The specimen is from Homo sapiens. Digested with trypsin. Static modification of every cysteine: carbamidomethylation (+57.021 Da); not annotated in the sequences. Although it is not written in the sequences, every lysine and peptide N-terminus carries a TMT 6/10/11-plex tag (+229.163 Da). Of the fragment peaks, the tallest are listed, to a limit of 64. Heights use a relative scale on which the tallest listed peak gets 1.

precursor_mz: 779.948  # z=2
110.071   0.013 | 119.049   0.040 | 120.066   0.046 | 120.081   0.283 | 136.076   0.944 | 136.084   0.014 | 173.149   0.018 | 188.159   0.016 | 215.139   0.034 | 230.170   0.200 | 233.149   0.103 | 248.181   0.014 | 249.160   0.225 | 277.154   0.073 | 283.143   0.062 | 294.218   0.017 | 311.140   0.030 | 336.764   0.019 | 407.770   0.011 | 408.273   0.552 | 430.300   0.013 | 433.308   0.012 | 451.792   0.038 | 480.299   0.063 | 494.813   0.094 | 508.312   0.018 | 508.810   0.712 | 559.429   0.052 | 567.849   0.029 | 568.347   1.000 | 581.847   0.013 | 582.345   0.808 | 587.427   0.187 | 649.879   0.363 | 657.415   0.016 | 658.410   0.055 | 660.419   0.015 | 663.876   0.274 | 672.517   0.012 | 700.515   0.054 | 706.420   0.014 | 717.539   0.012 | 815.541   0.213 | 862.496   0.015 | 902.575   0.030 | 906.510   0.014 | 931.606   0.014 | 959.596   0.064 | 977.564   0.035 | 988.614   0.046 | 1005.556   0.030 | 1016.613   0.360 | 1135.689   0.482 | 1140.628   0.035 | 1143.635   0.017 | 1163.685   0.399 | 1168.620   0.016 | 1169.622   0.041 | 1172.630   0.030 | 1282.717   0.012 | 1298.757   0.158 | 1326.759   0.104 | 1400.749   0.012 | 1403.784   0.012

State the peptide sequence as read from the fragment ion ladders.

Precursor m/z = 779.948, charge = 2+, neutral mass = 1557.881 Da.

b ladder as read from the N-terminus, with a proton (1.007) as the base:
b1 587.427: +586.420 = K(+229.16) with the terminal +229.16
b2 700.515: +113.088 = L/I
b3 815.541: +115.026 = D
b4 902.575: +87.034 = S
b5 959.596: +57.021 = G
b6 1016.613: +57.017 = G
b7 1163.685: +147.072 = F
b8 1326.759: +163.074 = Y
Remaining mass between the last b ion and MH+ - H2O: 214.12 = a gap consistent with L/I + T

Result: KLDSGGFY[214.12 Da], incomplete where a mass is shown. Leu and Ile weigh the same, so both are written L.

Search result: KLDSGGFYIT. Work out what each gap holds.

Gap 214.12 -> IT (214.132)
Peptide mass: 1557.881 Da (calculated).

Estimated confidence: 99%
Assignments:
120.07  y1
120.08  imm. F
136.08  imm. Y
215.14  y2-H2O
230.17  whole tag
233.15  y2
249.16  int(YI-CO)
277.15  int(YI)
283.14  int(FY-CO)
311.14  int(FY)
480.30  b5^2
508.81  b6^2
559.43  a1
582.35  b7^2
587.43  b1
663.88  b8^2
672.52  a2
700.52  b2
815.54  b3
902.58  b4
959.60  b5
988.61  a6
1016.61  b6
1135.69  a7
1163.69  b7
1298.76  a8
1326.76  b8